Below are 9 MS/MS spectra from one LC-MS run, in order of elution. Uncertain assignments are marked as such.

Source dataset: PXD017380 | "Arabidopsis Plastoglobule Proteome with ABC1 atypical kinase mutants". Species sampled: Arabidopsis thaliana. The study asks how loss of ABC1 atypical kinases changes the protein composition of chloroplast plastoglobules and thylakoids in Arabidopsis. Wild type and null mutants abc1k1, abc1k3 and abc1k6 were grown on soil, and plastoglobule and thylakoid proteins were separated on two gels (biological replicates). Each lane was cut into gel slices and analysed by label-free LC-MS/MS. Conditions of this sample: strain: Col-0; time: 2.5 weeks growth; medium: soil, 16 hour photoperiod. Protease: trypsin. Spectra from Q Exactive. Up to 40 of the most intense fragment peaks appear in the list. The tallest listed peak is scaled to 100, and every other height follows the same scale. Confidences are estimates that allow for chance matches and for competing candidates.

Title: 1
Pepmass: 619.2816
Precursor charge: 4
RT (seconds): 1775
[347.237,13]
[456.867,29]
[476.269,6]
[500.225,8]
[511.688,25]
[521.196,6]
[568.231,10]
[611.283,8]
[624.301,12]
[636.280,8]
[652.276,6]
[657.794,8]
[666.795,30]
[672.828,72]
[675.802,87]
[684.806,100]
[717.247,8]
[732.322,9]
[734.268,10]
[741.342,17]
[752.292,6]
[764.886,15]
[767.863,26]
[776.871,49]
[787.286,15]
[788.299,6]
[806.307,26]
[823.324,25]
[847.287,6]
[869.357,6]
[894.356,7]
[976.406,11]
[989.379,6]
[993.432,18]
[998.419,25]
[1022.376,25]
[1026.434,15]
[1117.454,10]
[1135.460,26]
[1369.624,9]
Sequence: GGSTGYDNAVALPAGGRGDEEELSK with an aluminium ion in place of three protons (+23.958 Da); the site is not settled - 0.40
Precursor neutral mass: 2473.097 Da
Assignments:
- 347.237: y3
- 456.867: y13^3
- 500.225: y4
- 636.280: y12^2
- 675.802: y13-H2O^2
- 684.806: y13^2
- 734.268: b8-H2O
- 741.342: y14^2
- 752.292: b8
- 767.863: y15-H2O^2
- 776.871: y15^2
- 806.307: b9-NH3
- 823.324: b9
- 976.406: b11-NH3
- 993.432: b11

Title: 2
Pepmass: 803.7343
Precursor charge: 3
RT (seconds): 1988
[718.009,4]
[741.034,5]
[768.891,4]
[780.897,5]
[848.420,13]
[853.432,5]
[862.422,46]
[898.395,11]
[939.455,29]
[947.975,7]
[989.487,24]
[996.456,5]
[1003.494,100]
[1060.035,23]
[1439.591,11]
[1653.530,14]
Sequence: unassigned
Precursor neutral mass: 2408.181 Da

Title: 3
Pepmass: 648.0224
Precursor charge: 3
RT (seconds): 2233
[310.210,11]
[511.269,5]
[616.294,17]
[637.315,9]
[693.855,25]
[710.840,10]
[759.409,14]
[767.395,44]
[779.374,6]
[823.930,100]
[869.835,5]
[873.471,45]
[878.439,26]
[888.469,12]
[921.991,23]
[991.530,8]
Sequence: VPVLFIAGDRDPLC(+57.02)E(+14.02)VK - 0.30
Precursor neutral mass: 1941.045 Da
Assignments:
- 637.315: y11^2
- 693.855: y12^2
- 759.409: y6
- 767.395: y13^2
- 823.930: y14^2
- 873.471: y15^2
- 921.991: y16^2

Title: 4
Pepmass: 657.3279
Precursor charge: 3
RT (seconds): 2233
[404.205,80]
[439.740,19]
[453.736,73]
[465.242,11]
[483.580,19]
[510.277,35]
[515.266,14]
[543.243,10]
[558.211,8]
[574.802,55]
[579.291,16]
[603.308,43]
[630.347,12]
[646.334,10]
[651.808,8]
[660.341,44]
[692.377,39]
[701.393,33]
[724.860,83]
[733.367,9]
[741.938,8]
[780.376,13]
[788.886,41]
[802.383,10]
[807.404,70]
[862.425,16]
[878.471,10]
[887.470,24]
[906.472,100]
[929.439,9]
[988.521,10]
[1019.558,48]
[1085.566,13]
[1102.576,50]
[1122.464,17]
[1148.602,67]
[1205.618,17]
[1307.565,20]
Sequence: no peptide assigned
Precursor neutral mass: 1968.962 Da

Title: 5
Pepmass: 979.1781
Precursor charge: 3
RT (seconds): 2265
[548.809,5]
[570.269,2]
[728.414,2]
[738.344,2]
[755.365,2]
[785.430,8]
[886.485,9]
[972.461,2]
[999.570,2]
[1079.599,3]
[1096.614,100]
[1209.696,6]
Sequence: INANADGVAETTIVDNQIPLTGPNSVVGR - 0.90
Calculated monoisotopic mass: 2934.5047 Da
Error: +2.7 ppm
Precursor neutral mass: 2934.512 Da
Residues whose order the peaks leave open: I1-V8, A9-Q17, P23-R29
Assignments:
- 548.809: y11^2
- 728.414: y7
- 738.344: b8-NH3
- 755.365: b8
- 785.430: y8
- 886.485: y9
- 999.570: y10
- 1079.599: y11-NH3
- 1096.614: y11
- 1209.696: y12

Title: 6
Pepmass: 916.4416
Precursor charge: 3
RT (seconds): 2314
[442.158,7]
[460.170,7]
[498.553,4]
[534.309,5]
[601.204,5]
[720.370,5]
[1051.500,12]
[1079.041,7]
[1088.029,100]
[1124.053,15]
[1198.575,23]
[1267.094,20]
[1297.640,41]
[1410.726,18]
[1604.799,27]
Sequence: ITGDDAPGETWH(+57.02)IVFTTEGEVPYR - 0.40
Precursor neutral mass: 2746.303 Da
Assignments:
- 534.309: y4
- 720.370: y6
- 1051.500: y9
- 1079.041: y18-H2O^2
- 1088.029: y18^2
- 1198.575: y10
- 1267.094: y22^2
- 1297.640: y11
- 1410.726: y12
- 1604.799: y13

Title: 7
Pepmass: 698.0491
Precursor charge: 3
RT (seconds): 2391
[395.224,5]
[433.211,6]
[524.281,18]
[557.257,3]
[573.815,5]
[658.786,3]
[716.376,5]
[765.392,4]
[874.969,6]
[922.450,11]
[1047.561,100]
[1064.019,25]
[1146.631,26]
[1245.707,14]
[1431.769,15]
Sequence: IVMGLFGEVVPK(+57.02)TVENFR - 0.40
Precursor neutral mass: 2091.125 Da
Assignments:
- 433.211: FGEV internal
- 524.281: y8^2
- 573.815: y9^2
- 716.376: y12^2
- 765.392: y6
- 874.969: y15^2
- 1047.561: y8
- 1146.631: y9
- 1245.707: y10
- 1431.769: y12

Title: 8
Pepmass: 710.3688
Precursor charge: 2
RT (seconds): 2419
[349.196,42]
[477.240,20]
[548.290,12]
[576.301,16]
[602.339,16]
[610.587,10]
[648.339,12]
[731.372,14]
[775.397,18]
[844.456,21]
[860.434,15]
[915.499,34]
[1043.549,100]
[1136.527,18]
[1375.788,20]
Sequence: YGGVGAAIEYAVLH - 0.90
Calculated monoisotopic mass: 1418.7194 Da
Error: +2.6 ppm
Precursor neutral mass: 1418.723 Da
Residues whose order the peaks leave open: Y1-V4, G5-A6, Y10-H14
Assignments:
- 602.339: y5
- 731.372: y6
- 844.456: y7
- 915.499: y8
- 1043.549: y10

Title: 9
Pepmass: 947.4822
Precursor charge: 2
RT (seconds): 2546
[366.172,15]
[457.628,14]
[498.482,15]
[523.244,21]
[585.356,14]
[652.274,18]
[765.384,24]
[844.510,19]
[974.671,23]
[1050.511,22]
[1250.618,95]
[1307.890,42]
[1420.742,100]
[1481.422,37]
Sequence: SSVAEGLTVDGILESW(+31.99)AK - 0.35
Precursor neutral mass: 1892.950 Da
Assignments:
- 523.244: y4
- 765.384: y6
- 1050.511: y9
- 1250.618: y11
- 1420.742: y13